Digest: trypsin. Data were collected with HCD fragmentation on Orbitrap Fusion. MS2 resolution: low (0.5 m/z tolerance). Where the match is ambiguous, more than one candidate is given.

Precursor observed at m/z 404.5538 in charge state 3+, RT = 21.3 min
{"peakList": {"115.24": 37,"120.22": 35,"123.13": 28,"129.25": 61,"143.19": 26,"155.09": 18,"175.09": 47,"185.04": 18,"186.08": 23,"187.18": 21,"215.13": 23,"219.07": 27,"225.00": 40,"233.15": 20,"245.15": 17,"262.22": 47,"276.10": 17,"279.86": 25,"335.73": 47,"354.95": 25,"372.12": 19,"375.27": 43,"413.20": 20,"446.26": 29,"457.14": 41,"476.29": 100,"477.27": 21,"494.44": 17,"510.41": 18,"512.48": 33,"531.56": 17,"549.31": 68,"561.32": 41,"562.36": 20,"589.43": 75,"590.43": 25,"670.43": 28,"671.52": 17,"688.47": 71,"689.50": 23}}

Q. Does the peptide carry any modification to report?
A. No.

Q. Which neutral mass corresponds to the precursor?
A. 1210.640 Da, the result of (m/z minus 1.00728) times 3.

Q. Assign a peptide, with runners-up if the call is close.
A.
1) GGGQSHVITLSR	near certain

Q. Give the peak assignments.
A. y4 at 476.29; y5 at 589.43; y6 at 688.47; y10(2+) at 549.31; y2 at 262.22; y1 at 175.09; y3 at 375.27; y8(2+) at 457.14; y6-H2O at 670.43; y5 isotope at 590.43; y6 isotope at 689.50; y4 isotope at 477.27; y7(2+) at 413.20; b11-H2O(2+) at 510.41; y7(3+) at 276.10; y2-NH3 at 245.15

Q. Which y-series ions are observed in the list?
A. y1, y2, y3, y4, y5, y6, y7, y8 and y10.

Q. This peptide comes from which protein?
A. M3 family metallopeptidase (KEC54_01980, A0AAX3WI50), residues 229 to 240 (not unique: other genes encoding it, 1).